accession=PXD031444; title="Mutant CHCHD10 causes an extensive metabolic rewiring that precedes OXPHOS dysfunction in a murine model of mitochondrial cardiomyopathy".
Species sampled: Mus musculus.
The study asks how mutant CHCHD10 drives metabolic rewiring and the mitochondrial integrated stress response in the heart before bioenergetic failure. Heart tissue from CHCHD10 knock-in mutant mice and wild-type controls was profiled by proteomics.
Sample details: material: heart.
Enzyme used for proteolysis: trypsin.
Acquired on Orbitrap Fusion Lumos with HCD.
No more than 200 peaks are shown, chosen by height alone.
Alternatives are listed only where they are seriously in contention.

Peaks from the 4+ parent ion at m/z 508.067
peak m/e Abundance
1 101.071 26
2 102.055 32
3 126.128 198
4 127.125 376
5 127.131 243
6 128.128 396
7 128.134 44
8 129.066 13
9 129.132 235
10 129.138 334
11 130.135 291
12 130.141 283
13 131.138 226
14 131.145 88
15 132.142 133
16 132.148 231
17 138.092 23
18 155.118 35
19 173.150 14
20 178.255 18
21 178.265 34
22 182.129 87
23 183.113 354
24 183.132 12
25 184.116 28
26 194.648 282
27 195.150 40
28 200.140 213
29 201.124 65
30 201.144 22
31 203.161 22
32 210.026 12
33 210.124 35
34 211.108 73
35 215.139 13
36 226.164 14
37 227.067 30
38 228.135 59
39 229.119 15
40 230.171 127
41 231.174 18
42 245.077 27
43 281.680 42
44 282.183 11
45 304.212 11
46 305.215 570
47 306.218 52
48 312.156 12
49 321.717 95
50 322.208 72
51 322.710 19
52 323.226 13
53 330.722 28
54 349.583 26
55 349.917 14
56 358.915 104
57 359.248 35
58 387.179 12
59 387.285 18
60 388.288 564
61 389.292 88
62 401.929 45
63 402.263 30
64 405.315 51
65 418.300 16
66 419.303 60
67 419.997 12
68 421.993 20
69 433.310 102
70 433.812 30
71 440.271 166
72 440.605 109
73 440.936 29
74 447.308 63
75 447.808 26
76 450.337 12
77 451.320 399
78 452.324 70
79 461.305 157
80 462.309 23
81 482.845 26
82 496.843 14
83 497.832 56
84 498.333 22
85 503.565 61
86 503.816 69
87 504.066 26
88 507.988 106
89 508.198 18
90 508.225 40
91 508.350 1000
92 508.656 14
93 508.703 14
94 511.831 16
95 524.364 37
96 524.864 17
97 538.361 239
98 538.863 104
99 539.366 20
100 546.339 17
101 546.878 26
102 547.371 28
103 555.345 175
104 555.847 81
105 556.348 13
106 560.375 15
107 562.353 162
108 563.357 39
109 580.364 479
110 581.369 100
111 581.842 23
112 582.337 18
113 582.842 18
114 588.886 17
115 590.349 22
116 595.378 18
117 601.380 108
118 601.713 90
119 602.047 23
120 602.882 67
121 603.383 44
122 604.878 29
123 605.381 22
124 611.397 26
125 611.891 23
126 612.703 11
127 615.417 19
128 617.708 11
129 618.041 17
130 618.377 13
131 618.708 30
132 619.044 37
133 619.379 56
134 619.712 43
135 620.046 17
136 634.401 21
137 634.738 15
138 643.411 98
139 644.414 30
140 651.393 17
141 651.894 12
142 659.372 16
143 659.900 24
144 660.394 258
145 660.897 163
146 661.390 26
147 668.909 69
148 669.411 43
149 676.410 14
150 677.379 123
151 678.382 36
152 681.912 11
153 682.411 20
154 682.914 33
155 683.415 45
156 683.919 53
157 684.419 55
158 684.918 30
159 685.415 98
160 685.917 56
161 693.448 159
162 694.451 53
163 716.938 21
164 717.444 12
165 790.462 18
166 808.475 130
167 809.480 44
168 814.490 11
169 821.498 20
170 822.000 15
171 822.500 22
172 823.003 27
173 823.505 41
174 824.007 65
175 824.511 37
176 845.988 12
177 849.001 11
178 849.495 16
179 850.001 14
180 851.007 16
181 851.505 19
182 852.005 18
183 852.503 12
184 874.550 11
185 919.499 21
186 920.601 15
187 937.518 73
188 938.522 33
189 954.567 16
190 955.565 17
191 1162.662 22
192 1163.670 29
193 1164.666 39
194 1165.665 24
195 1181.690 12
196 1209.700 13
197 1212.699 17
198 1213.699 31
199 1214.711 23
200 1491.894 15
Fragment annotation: 451.32 y1 +K[TMTpro], 226.16 y1^2, 580.36 y2 +E, 693.45 y3 +I, 808.48 y4 +D, 937.52 y5 +E, 685.42 y6^2 +K[TMTpro], 601.38 y7^3 +K[TMTpro], 634.40 y8^3 +V, 228.14 b2 +QV, 330.72 b3^2 +K[TMTpro], 546.88 b4^2 +K[TMTpro], 611.40 b5^2 +E, 668.91 b6^2 +D, 433.31 y1-H2O, 562.35 y2-H2O, 281.68 y2-H2O^2, 790.46 y4-H2O, 919.50 y5-H2O, 210.12 b2-H2O, 211.11 b2-NH3, 643.41 b3-NH3, 321.72 b3-H2O^2, 322.21 b3-NH3^2, 538.36 b4-NH3^2, 602.88 b5-NH3^2, 659.90 b6-H2O^2, 660.39 b6-NH3^2, 716.94 b7-NH3^2, 101.07 a1, 200.14 a2, 503.57 parent-H2O^4, 503.82 parent-NH3^4, 201.12 internal DI-CO, 227.07 internal ED-H2O, 229.12 internal DI, 245.08 internal ED, 659.37 internal K[TMTpro]ED-H2O, 677.38 internal K[TMTpro]ED, 102.06 imm. E, 305.22 cleaved tag, 126.13 tag reporter, 127.13 tag reporter, 127.13 tag reporter, 128.13 tag reporter, 128.13 tag reporter, 129.13 tag reporter, 129.14 tag reporter, 130.14 tag reporter, 130.14 tag reporter, 131.14 tag reporter, 131.15 tag reporter, 132.14 tag reporter, 132.15 tag reporter, 201.14 a2 isotope, 282.18 y2-H2O^2 isotope, 306.22 cleaved tag isotope, 322.71 b3-NH3^2 isotope, 452.32 y1 isotope, 504.07 parent-NH3^4 isotope, 538.86 b4-NH3^2 isotope, 539.37 b4-NH3^2 2nd isotope, 563.36 y2-H2O isotope, 581.37 y2 isotope, 601.71 y7^3 isotope, 602.05 y7^3 2nd isotope, 603.38 b5-NH3^2 isotope, 634.74 y8^3 isotope, 644.41 b3-NH3 isotope, 660.90 b6-NH3^2 isotope, 669.41 b6^2 isotope, 678.38 internal K[TMTpro]ED isotope, 685.92 y6^2 isotope, 694.45 y3 isotope, 717.44 b7-NH3^2 isotope, 809.48 y4 isotope, 938.52 y5 isotope
Possible peptides:
1. QVK[TMTpro]K[TMTpro]EDIEK[TMTpro] (99%)
Chemical formula: C72[13C]21H160N16[15N]6O26
Share of listed intensity explained: 59%
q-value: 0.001
Source protein: Troponin I, cardiac muscle (Tnni3, P48787)
Residues: 176-184
Residues whose order the peaks leave open: none